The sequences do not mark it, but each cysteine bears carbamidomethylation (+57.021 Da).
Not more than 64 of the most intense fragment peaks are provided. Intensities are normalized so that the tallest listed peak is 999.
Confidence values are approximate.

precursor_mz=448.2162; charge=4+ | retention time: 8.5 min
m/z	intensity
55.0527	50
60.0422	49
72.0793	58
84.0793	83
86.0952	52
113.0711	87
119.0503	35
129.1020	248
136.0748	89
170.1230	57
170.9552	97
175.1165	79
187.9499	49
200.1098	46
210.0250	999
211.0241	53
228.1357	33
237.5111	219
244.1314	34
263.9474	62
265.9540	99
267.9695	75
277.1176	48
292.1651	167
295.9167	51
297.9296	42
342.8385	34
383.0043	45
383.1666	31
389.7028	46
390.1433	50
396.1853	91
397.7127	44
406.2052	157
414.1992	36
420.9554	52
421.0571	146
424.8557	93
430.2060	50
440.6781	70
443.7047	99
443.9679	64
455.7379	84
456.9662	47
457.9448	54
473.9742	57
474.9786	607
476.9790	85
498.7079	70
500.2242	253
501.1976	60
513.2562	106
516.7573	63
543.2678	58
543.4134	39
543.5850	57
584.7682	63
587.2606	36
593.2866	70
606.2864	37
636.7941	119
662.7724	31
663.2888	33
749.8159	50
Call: YKPESCDVQAHKGDR (98%)
Calculated monoisotopic mass: 1788.8213 Da; Precursor mass error: +8.0 ppm; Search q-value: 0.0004; Measured neutral mass: 1788.836 Da; Residues whose order the peaks leave open: Y1-K2, P3-E4, Q9-D14
Fragment matches: 72.0793: imm V, 84.0793: imm K-NH3, 136.0748: imm Y, 175.1165: y1, 292.1651: b2, 383.1666: b6++, 406.2052: y7++, 424.8557: y11+++, 440.6781: b7++, 443.7047: p-H2O++++, 455.7379: y8++, 500.2242: y13+++, 513.2562: y9++, 584.7682: y10-NH3++, 593.2866: y10++, 636.7941: y11++

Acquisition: The sample is from Morus alba. The sample: material: suspension culture cells; extract: total protein, phenol extraction, tryptic digest; time: 24 h. The digesting enzyme was trypsin. The measurements used 6550 iFunnel Q-TOF LC/MS as the mass spectrometer and CID for fragmentation.